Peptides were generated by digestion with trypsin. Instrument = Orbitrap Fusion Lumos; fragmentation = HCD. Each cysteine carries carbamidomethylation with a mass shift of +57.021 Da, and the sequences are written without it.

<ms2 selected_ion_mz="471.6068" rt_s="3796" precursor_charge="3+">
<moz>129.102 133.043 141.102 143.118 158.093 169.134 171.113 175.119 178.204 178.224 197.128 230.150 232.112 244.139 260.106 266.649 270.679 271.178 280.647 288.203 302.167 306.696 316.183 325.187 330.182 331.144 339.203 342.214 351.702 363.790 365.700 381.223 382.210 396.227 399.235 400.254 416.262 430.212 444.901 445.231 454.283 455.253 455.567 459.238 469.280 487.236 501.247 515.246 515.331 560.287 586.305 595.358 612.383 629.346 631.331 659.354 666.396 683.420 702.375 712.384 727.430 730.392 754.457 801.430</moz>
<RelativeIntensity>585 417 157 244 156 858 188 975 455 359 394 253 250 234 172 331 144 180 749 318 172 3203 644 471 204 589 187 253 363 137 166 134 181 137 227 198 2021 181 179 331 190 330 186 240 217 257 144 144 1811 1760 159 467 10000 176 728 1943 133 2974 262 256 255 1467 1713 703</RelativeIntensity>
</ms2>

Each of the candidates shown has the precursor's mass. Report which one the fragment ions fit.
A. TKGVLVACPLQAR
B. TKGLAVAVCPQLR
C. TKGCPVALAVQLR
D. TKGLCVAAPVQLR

Option D, TKGLCVAAPVQLR. A count of matched b and y ions gives 2 for A, 5 for B, 5 for C and 18 for D.

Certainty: secure, 99%
Annotated peaks: 612.38 -> y(5); 306.70 -> y(5)²⁺; 683.42 -> y(6); 416.26 -> y(3); 659.35 -> b(6); 515.33 -> y(4); 560.29 -> b(5); 754.46 -> y(7); 730.39 -> b(7); 175.12 -> y(1); 169.13 -> internal PV-CO; 280.65 -> b(5)²⁺; 801.43 -> b(8); 331.14 -> internal GLC; 325.19 -> internal PVQ; 595.36 -> y(5)-NH3; 133.04 -> imm C(cam); 197.13 -> internal PV; 288.20 -> y(2); 712.38 -> b(7)-H2O; 230.15 -> b(2); 342.21 -> y(6)²⁺; 232.11 -> internal CV-CO; 143.12 -> internal GL-CO; 459.24 -> internal KGLC; 399.24 -> y(3)-NH3; 330.18 -> b(6)²⁺; 400.25 -> b(4); 171.11 -> internal GL; 339.20 -> internal VAAP; 430.21 -> internal GLCV; 271.18 -> y(2)-NH3; 260.11 -> internal CV; 365.70 -> b(7)²⁺; 158.09 -> y(1)-NH3; 396.23 -> internal APVQ; 666.40 -> y(6)-NH3